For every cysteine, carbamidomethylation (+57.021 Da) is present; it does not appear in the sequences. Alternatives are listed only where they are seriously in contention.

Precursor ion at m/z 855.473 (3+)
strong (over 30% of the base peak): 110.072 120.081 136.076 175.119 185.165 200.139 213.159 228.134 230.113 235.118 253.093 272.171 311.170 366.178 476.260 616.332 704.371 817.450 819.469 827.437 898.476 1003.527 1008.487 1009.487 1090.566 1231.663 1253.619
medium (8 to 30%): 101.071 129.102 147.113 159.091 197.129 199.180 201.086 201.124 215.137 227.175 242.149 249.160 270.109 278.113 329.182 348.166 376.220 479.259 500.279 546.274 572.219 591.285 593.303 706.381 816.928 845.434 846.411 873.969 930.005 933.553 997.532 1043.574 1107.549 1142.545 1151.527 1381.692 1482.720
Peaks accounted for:
- 175.119: y1
- 500.279: y4
- 827.437: y7
- 898.476: y8
- 997.532: y9
- 1231.663: y11
- 616.332: y11 2+
- 816.928: y15 2+
- 930.005: y17 2+
- 1043.574: y19 2+
- 253.093: b2
- 366.178: b3
- 479.259: b4
- 593.303: b5
- 706.381: b6
- 819.469: b7
- 348.166: b3-H2O
- 101.071: immonium Q
- 110.072: immonium H
Peptide: HDLINLLITQATPHVAPVMPLDR, secure
Modifications: none | Formula: C115H190N32O32S | Intensity explained: 31% | Bond coverage: 13 of 22 | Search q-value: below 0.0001 | Source protein: GPI inositol-deacylase (PGAP1, Q75T13) | Location: 191-213 | Organism: Homo sapiens | Measured neutral mass: 2563.397 Da
Further peaks fit a co-eluting peptide: NLTQYSWLLDGFPR, 2+, precursor 855.44. Ions: b2 228.134, y2 272.171, b3 329.182, y4 476.260, y5 591.285, y6 704.371, y7 817.450, y8 1003.527, y9 1090.566, y10 1253.619, y11 1381.692

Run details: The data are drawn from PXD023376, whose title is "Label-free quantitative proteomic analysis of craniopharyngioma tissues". Species of origin: Homo sapiens. Conditions of this sample: material: tumor tissue; clinical group: adamantinomatous craniopharyngioma. Digestion was done with trypsin. The instrument in this experiment was Q Exactive Plus; ions were fragmented by HCD.